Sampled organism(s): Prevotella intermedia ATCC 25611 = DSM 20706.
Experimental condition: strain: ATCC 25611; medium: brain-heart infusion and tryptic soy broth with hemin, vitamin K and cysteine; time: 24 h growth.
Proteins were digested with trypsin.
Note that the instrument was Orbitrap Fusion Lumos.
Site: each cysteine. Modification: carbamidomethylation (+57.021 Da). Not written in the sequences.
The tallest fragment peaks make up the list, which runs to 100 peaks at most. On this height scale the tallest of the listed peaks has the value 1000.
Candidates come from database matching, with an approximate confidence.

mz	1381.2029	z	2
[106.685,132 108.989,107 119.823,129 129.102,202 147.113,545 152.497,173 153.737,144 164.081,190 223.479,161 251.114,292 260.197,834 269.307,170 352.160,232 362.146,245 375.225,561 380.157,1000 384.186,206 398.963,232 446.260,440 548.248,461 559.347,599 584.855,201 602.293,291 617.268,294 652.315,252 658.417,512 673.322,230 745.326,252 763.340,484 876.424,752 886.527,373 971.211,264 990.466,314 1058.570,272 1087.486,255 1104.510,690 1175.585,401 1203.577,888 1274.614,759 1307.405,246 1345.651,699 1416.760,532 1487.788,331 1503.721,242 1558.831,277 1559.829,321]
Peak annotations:
y1	147.113
y2	260.197
y3	375.225
y4	446.260
y5	559.347
y6	658.417
y8	886.527
y10	1058.570
y14	1416.760
y15	1487.788
y16	1558.831
b1	164.081
b2	251.114
b3	380.157
b5	548.248
b7	763.340
b8	876.424
b9	990.466
b10	1104.510
b11	1203.577
b12	1274.614
b13	1345.651
b13++	673.322
b15	1503.721
y1-H2O	129.102
b3-H2O	362.146
b6-H2O	617.268
b7-H2O	745.326
b10-NH3	1087.486
a3	352.160
a11	1175.585
int. PASQ	384.186
y16 iso1	1559.829
Putative peptide: (+26.02)-HSEPASQINNVAAGTSLGDLDVLADLK
Confidence in the match: moderate, 75%
Measured neutral mass: 2760.391 Da